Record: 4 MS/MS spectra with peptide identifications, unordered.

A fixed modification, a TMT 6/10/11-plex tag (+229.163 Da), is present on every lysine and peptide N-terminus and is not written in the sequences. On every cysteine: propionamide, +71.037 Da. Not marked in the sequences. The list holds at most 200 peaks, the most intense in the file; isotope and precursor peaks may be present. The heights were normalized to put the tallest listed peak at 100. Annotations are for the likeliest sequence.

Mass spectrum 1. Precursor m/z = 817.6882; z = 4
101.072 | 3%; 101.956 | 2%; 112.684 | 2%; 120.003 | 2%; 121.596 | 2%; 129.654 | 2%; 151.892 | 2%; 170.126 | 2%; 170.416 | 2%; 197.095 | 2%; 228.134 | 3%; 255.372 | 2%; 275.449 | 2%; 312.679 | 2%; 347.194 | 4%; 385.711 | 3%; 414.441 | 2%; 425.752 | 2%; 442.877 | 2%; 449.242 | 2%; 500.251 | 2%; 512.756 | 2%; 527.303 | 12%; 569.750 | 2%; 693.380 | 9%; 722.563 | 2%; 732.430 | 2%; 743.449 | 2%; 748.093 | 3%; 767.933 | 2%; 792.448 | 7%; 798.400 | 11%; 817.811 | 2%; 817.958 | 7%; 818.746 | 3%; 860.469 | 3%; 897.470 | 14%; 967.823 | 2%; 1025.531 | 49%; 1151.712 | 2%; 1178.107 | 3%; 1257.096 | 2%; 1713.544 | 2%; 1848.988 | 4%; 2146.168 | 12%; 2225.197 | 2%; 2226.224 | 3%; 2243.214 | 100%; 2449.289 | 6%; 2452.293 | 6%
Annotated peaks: immonium Q = 101.072; int. VQ = 228.134; b3 = 527.303; y10++ = 767.933; b5 = 798.400; y12++ = 860.469; b6 = 897.470; b7 = 1025.531; y13 = 1848.988; y16 = 2146.168; y17-H2O = 2225.197; y17 = 2243.214
ID: EPAPCVQPPTVEANAMQTGDKTPK [0.90]
Formula: C133[13C]12H238N33[15N]3O44S2 | Theoretical neutral mass: 3266.7248 Da | Protein match: Breast carcinoma-amplified sequence 1 homolog (Bcas1, Q80YN3)

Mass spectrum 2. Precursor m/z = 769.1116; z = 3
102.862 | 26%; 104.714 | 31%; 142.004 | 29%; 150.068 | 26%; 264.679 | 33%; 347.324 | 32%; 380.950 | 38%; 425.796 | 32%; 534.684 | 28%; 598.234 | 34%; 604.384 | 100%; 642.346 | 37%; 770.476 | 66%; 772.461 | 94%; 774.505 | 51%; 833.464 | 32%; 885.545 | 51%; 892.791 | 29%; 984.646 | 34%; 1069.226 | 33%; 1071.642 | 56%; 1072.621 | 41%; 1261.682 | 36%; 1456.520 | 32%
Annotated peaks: y3 = 604.384; b5 = 772.461; y5 = 774.505; b6 = 885.545; b8 = 1071.642
ID: FINPAIVSPYEAGILDK [0.90]
Formula: C103[13C]8H175N21[15N]2O29 | Theoretical neutral mass: 2304.3135 Da | Protein match: Neurofibromin (Nf1, Q04690)

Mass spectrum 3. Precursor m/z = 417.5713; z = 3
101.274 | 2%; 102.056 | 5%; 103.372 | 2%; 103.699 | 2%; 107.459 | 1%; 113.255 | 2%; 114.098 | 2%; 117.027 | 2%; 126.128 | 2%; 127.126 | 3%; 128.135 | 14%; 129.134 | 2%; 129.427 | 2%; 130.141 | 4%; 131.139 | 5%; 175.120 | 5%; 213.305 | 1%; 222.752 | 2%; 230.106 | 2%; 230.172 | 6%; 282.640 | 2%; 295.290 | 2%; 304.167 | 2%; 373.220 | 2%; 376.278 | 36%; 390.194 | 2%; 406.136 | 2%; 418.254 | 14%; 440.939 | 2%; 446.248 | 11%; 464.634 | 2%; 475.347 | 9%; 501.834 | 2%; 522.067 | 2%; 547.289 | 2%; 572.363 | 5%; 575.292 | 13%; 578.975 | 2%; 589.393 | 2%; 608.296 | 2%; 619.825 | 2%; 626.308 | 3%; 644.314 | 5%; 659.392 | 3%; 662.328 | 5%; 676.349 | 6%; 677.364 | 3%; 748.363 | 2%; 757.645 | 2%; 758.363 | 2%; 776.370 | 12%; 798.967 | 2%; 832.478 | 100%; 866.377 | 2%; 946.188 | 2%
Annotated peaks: immonium E = 102.056; tag reporter = 126.128; tag reporter = 127.126; tag reporter = 128.135; tag reporter = 129.134; tag reporter = 130.141; tag reporter = 131.139; whole tag = 230.172; y1 = 376.278; b2 = 446.248; y2 = 475.347; a3 = 547.289; y3-NH3 = 572.363; b3 = 575.292; y3 = 589.393; b4-H2O = 644.314; y4-NH3 = 659.392; b4 = 662.328; b5-H2O = 758.363; b5 = 776.370
ID: SEESNVK [0.95]
Formula: C47[13C]8H93N11[15N]2O19 | Theoretical neutral mass: 1249.6920 Da | Protein match: Breast carcinoma-amplified sequence 1 homolog (Bcas1, Q80YN3)

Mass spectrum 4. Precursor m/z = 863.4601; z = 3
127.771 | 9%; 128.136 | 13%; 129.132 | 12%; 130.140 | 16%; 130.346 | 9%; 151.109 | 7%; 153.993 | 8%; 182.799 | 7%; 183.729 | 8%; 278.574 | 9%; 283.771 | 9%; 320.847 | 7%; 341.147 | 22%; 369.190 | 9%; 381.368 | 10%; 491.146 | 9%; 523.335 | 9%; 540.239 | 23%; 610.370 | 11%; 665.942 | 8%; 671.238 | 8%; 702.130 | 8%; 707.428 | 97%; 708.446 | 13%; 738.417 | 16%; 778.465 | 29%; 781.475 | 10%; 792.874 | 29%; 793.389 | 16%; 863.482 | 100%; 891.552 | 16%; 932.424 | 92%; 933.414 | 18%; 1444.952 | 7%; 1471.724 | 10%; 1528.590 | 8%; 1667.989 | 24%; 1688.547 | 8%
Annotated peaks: tag reporter = 128.136; tag reporter = 129.132; tag reporter = 130.140; int. PAGD = 341.147; y2 = 523.335; int. PAGDAQ = 540.239; y3 = 610.370; y4 = 707.428; y5 = 778.465; y6 = 891.552; b5 = 932.424
ID: AFCYM(ox)PAGDAQLLLAPSFK [0.90]
Formula: C114[13C]8H188N24[15N]2O31S2 | Theoretical neutral mass: 2587.3584 Da | Protein match: Leucine-rich repeat LGI family member 3 (Lgi3, Q8K406)

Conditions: The sample was sourced from Mus musculus. Myelin purified from brain by sucrose gradient; acetone precipitation, DTT reduction, acrylamide alkylation, trypsin digestion, TMTsixplex labelling, OFFGEL fractionation (12 fractions), StageTip desalting; Easy-nLC C18 60 min gradient, Orbitrap Velos HCD top10. Enzymatic digestion was performed using trypsin. The mass spectrometer used for acquisition was LTQ Orbitrap Velos. Processing: isotope clusters collapsed and converted to charge 1; other peaks left as measured.